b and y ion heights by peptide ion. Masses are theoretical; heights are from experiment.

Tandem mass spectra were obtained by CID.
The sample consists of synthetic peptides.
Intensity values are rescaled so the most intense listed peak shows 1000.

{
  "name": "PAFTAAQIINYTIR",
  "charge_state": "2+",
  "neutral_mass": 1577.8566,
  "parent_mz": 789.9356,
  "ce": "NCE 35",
  "m_z": [288.20, 316.17, 389.25, 417.21, 488.25, 552.31, 559.29, 581.83, 632.36, 666.36, 687.35, 705.89, 779.44, 800.43, 892.53, 913.51, 1020.58, 1027.56, 1091.62, 1162.66, 1190.62, 1263.71, 1291.67, 1404.75, 1410.77, 1481.81],
  "h": [100, 130, 350, 120, 220, 410, 290, 10, 50, 880, 490, 70, 1000, 340, 790, 380, 840, 170, 980, 390, 230, 260, 80, 30, 100, 20],
  "assignment": ["y2", "b3", "y3", "b4", "b5", "y4", "b6", "y10^2+", "y11^2+", "y5", "b7", "y12^2+", "y6", "b8", "y7", "b9", "y8", "b10", "y9", "y10", "b11", "y11", "b12", "b13", "y12", "y13"]
}

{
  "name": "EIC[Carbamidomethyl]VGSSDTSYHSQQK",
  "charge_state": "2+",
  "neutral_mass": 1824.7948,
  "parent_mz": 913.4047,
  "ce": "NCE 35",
  "m_z": [275.17, 403.16, 490.26, 502.23, 559.25, 590.77, 627.32, 634.28, 646.29, 662.79, 712.29, 733.32, 790.38, 792.34, 840.35, 848.35, 877.42, 949.39, 978.46, 1036.43, 1093.49, 1180.52, 1199.49, 1267.55, 1324.58, 1336.55, 1423.58, 1551.64, 1583.68, 1679.70],
  "h": [30, 160, 320, 30, 40, 20, 390, 50, 40, 160, 310, 20, 270, 670, 80, 240, 400, 40, 560, 50, 260, 330, 50, 290, 1000, 320, 360, 100, 40, 60],
  "assignment": ["y2", "b3", "y4", "b4", "b5", "y10^2+", "y5", "y11^2+", "b6", "y12^2+", "b13^2+", "b7", "y6", "y14^2+", "b15^2+", "b8", "y7", "b9", "y8", "b10", "y9", "y10", "b11", "y11", "y12", "b12", "b13", "b14", "y14", "b15"]
}

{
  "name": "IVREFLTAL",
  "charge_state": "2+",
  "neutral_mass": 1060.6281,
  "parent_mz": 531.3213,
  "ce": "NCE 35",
  "m_z": [203.14, 213.16, 304.19, 369.26, 417.27, 430.26, 465.77, 474.78, 498.30, 564.34, 645.37, 693.38, 758.46, 849.48, 859.50, 930.54, 948.55],
  "h": [240, 20, 170, 110, 100, 60, 1000, 40, 40, 20, 150, 20, 450, 100, 640, 300, 20],
  "assignment": ["y2", "b2", "y3", "b3", "y4", "b7^2+", "b8^2+", "y8^2+", "b4", "y5", "b5", "y6", "b6", "y7", "b7", "b8", "y8"]
}

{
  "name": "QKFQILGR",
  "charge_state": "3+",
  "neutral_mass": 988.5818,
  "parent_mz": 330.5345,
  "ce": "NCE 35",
  "m_z": [173.12, 175.12, 232.14, 323.19, 345.22, 367.22, 379.73, 431.27, 458.31],
  "h": [118, 177, 765, 118, 1000, 59, 59, 118, 235],
  "assignment": ["y3^2+", "y1", "y2", "b5^2+", "y3", "y6^2+", "b6^2+", "y7^2+", "y4"]
}

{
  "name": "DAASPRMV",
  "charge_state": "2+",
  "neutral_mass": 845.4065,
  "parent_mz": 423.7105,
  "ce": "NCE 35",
  "m_z": [187.07, 251.64, 258.11, 295.16, 299.65, 330.68, 345.14, 365.17, 502.28, 589.31, 660.35, 729.33],
  "h": [410, 30, 330, 40, 20, 150, 480, 20, 1000, 810, 550, 20],
  "assignment": ["b2", "y4^2+", "b3", "y5^2+", "b6^2+", "y6^2+", "b4", "b7^2+", "y4", "y5", "y6", "b7"]
}

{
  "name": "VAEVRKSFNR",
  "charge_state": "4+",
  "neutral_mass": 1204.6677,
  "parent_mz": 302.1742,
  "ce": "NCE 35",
  "m_z": [171.11, 345.86, 369.54, 453.77],
  "h": [20, 110, 1000, 20],
  "assignment": ["b2", "y8^3+", "y9^3+", "y7^2+"]
}

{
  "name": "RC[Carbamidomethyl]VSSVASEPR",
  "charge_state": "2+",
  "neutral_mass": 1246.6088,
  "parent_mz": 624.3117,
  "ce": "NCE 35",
  "m_z": [272.17, 345.17, 401.21, 488.25, 503.24, 546.26, 559.28, 590.27, 689.34, 745.38, 760.38, 832.42, 847.41, 931.48, 976.45, 1073.50, 1091.52],
  "h": [560, 20, 10, 20, 10, 10, 60, 20, 20, 20, 50, 30, 50, 50, 1000, 30, 90],
  "assignment": ["y2", "b6^2+", "y3", "y4", "b4", "y10^2+", "y5", "b5", "b6", "y7", "b7", "y8", "b8", "y9", "b9", "b10", "y10"]
}